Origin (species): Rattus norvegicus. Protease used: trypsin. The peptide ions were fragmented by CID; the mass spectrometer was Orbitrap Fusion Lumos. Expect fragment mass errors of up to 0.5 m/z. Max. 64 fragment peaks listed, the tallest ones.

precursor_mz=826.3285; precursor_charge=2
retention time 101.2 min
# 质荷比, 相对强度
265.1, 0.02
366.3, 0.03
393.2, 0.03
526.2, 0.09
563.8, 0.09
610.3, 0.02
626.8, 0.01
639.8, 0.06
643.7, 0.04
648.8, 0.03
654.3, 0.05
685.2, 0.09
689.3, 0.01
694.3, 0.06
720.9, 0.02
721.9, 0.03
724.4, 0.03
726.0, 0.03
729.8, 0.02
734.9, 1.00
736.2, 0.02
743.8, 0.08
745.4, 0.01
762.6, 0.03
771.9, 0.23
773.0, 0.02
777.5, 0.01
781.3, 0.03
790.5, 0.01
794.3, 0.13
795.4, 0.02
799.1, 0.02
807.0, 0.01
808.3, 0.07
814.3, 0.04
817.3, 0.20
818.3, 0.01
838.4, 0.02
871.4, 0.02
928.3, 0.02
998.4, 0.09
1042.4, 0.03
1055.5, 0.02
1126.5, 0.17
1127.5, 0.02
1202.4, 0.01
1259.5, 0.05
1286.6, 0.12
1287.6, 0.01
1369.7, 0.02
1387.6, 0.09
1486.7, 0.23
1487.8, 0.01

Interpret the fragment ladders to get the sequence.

The precursor appears at m/z 826.3285 with charge 2+; its neutral mass is 1650.642 Da.

Take water plus a proton (19.018) as the start and read the y series from the C-terminus:
y2 265.1: +246.1 = a gap that may be D + M, or F + V, or M(+15.99) + V (this step gives no order)
y3 366.3: +101.2 = T
y4 526.2: +159.9 = C(+57.02)
y ion 654.3: +128.1 = a gap that may be Q, or A + G (this step gives no order)
y ion 814.3: +160.0 = C(+57.02)
y ion 871.4: +57.1 = G
y ion 1042.4: +171.0 = a gap that may be G + N (this step gives no order)
y ion 1259.5: +217.1 = a gap that may be C(+57.02) + G (this step gives no order)
From: last y ion; to: whole peptide (MH+); difference: 392.1 = Y with the terminal +229.16

Here is the b series, read from the N-terminus and starting from a proton (1.007):
b1 393.2: +392.2 = Y with the terminal +229.16
b3 610.3: +217.1 = a gap that may be C(+57.02) + G (this step gives no order)
b ion 724.4: +114.1 = perhaps N, or G + G
b ion 781.3: +56.9 = G
b ion 838.4: +57.1 = G
b ion 998.4: +160.0 = C(+57.02)
b ion 1055.5: +57.1 = G
b ion 1126.5: +71.0 = A
b ion 1286.6: +160.1 = C(+57.02)
b ion 1387.6: +101.0 = T
b ion 1486.7: +99.1 = V
From the final b ion to the whole peptide (MH+ minus water): 146.9 = perhaps F, or M(+15.99)

Result: [+229.1629]-Y[217.1 Da][114.1 Da]GGC[+57.0215]GAC[+57.0215]TV[146.9 Da], incomplete where a mass is shown.

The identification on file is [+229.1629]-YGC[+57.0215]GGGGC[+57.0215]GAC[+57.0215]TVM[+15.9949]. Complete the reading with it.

217.1 = GC[+57.0215] (calculated 217.052)
114.1 = GG (calculated 114.043)
146.9 = M[+15.9949] (calculated 147.035)
Whole peptide: calculated 1650.646 Da, measured 1650.642.

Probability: 0.99
Identified fragments: b13 = 1486.7 | p-H2O^2+ = 817.3 | b10 = 1126.5 | b11 = 1286.6 | b12 = 1387.6 | y4 = 526.2 | b8 = 998.4 | y6 = 654.3 | y13 = 1259.5 | y7 = 814.3 | b1 = 393.2 | y11 = 1042.4 | y3 = 366.3 | b5 = 724.4 | b6 = 781.3 | y8 = 871.4 | b7 = 838.4 | b3 = 610.3 | b9 = 1055.5 | b12-H2O = 1369.7 | y2 = 265.1 | b10 iso1 = 1127.5 | b13 iso1 = 1487.8 | b11 iso1 = 1287.6